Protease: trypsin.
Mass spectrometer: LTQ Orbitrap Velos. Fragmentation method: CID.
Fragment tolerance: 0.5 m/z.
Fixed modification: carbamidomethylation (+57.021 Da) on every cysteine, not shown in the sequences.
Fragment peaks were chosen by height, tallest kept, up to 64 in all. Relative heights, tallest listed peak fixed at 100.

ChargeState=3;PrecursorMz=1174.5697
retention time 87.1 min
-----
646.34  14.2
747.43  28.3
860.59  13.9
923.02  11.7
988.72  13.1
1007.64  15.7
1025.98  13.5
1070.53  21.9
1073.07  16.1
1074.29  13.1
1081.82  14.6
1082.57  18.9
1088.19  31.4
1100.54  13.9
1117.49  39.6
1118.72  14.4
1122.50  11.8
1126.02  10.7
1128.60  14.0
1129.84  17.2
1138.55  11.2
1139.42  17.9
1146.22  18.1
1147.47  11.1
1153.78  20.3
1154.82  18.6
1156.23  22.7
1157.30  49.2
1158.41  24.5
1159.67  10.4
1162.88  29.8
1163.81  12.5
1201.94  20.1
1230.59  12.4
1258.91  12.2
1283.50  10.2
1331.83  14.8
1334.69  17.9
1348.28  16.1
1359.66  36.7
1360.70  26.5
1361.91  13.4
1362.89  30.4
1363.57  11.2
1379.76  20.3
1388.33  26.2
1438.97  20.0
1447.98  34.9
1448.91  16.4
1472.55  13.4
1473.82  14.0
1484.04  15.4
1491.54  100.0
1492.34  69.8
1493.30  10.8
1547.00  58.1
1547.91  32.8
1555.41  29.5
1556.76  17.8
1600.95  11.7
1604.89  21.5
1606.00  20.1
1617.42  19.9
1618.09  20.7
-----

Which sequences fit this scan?
ELAVQSGNGTYSDADRGSIQIEIEQLTDEINR (almost certain, 99%)

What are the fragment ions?
y5: 646.34
y6: 747.43
y7: 860.59
y17²⁺: 1007.64
y19²⁺ or y9-NH3: 1100.54
y9: 1117.49
y21²⁺: 1201.94
y10: 1230.59
y22²⁺: 1283.50
b25²⁺: 1331.83
y11: 1359.66
y11 13C: 1360.70
b26²⁺: 1388.33
b27²⁺ or y26-H2O²⁺: 1438.97
y26²⁺: 1447.98
y12: 1472.55
y27²⁺: 1491.54
y28²⁺: 1555.41
y13: 1600.95
y29²⁺: 1604.89
b30²⁺: 1617.42